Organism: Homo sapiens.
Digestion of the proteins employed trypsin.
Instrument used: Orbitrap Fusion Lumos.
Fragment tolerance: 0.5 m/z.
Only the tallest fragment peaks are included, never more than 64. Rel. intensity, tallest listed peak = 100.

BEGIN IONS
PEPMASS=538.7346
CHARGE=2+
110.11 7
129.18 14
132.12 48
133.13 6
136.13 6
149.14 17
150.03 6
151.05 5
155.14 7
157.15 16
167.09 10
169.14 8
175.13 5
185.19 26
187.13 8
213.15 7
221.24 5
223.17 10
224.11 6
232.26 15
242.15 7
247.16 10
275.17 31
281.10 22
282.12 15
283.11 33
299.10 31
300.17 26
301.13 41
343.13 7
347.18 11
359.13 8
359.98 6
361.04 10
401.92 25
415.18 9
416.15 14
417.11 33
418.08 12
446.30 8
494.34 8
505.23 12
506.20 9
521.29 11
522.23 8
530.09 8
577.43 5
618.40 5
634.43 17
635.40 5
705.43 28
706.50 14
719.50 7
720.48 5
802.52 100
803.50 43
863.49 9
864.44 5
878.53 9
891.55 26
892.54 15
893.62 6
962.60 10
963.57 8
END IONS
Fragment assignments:
  175.13 y1
  232.26 y2
  347.18 y3
  446.30 y4
  577.43 y5
  634.43 y6
  705.43 y7
  802.52 y8
  401.92 y8²⁺
  962.60 y9
  275.17 b2
  157.15 y1-H2O
  247.16 a2
  415.18 a4
  635.40 y6+i
  706.50 y7+i
  803.50 y8+i
  963.57 y9+i
Sequence: NC(+57.02)PAGMVN(+0.98)GR
Estimated probability: 98%
Not ruled out: none
Mods: carbamidomethylation on C2 and deamidation on N8
Formula: C41H69N15O15S2
Theoretical neutral mass: 1075.4539 Da
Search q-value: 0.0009
Observed mass: 1075.455 Da
Order not fixed by the main ion series: none